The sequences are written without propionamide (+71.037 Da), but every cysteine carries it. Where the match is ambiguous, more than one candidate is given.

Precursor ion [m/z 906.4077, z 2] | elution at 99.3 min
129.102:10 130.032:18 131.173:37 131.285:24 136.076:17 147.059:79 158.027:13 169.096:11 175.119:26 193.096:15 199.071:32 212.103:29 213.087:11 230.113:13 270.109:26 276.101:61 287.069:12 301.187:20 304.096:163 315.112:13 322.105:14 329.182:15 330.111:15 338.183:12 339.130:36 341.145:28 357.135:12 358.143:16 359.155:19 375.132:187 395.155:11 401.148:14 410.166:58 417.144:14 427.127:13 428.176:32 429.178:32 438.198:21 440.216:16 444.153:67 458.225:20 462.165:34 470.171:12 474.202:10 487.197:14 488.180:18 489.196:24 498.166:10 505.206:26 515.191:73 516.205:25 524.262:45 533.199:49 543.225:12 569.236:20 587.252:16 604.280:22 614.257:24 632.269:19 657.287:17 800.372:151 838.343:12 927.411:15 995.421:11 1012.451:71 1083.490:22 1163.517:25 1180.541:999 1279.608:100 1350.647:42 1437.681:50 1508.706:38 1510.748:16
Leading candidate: CEASAVPAPDFEWYR
Confidence: firm
Modifications: only the fixed ones | Elemental formula: C82H114N20O25S | Monoisotopic mass: 1810.7985 Da | Error: +1.3 ppm | Backbone bonds with an ion: 9 of 14 | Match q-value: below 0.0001 | Protein: Limbic system-associated membrane protein (LSAMP, Q13449) | Species: Homo sapiens | Measured neutral mass: 1810.801 Da | Stretches of unproven order: C1-E2, A8-E12
Labelled peaks: immonium Y (136.076); a1 (147.059); int PA (169.096); y1 (175.119); int ASA-H2O (212.103); int PD (213.087); int ASA (230.113); a2 (276.101); b2 (304.096); int ASAV (329.182); y2 (338.183); int EASA (359.155); b3 (375.132); b4-H2O (444.153); b4 (462.165); int PDFE (489.196); a5 (505.206); b5-H2O (515.191); y3 (524.262); b5 (533.199); a6 (604.280); b6-H2O (614.257); b6 (632.269); int PAPDFE (657.287); int PDFEWY (838.343); y7-NH3 (995.421); y8 (1083.490); y9-NH3 (1163.517); y9 (1180.541); y10 (1279.608); y11 (1350.647); y12 (1437.681); y13 (1508.706)

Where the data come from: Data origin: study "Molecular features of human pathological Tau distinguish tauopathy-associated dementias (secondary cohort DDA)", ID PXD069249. Species sampled: Homo sapiens. Sample conditions: material: brain tissue, Brodmann area 39; extract: sarkosyl-insoluble fraction; clinical group: progressive supranuclear palsy. The peptides come from proteins digested with trypsin. Spectra were recorded on Q Exactive HF using HCD fragmentation.